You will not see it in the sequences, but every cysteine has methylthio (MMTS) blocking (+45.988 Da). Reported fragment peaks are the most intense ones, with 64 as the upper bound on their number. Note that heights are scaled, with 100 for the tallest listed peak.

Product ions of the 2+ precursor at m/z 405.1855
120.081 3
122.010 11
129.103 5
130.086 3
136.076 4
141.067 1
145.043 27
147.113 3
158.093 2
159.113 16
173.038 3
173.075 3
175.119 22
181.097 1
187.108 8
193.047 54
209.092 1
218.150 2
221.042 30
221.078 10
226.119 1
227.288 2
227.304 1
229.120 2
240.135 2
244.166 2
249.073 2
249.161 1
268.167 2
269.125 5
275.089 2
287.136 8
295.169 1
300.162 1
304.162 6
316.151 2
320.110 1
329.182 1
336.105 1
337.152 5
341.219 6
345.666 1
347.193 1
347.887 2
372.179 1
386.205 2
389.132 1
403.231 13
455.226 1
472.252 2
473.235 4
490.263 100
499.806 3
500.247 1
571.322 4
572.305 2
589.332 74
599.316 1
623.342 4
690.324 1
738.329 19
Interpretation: ACVSVER (99%)
Elemental formula: C31H56N10O11S2
Calculated mass: 808.3571 Da
Error: -0.9 ppm
Matched intensity: 77%
Bond coverage: 6 of 6
Order not shown by the fragments: none
Interpreted peaks: 490.263 (y4+) | 589.332 (y5+) | 193.047 (a2+) | 221.042 (b2+) | 175.119 (y1+) | 738.329 (y6+) | 159.113 (VS-CO internal) | 403.231 (y3+) | 221.078 (CV-CO internal) | 287.136 (y2-NH3+) | 187.108 (VS internal) | 304.162 (y2+) | 571.322 (y5-H2O+) | 473.235 (y4-NH3+) | 386.205 (y3-NH3+) | 158.093 (y1-NH3+) | 249.073 (CV internal) | 572.305 (y5-NH3+) | 229.120 (VE internal) | 316.151 (SVE internal) | 472.252 (y4-H2O+) | 295.169 (y5++) | 336.105 (CVS internal) | 320.110 (b3+) | 389.132 (b4-H2O+)

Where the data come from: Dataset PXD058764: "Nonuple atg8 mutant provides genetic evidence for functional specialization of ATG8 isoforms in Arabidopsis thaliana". In terms of species, the sample is from Arabidopsis thaliana. Sample details: strain: Col-0; material: seedlings, 7-day-old; extract: streptavidin pull-down of biotinylated proteins, on-bead trypsin digest. Proteins were digested with trypsin. Acquired on Orbitrap Exploris 480 with HCD.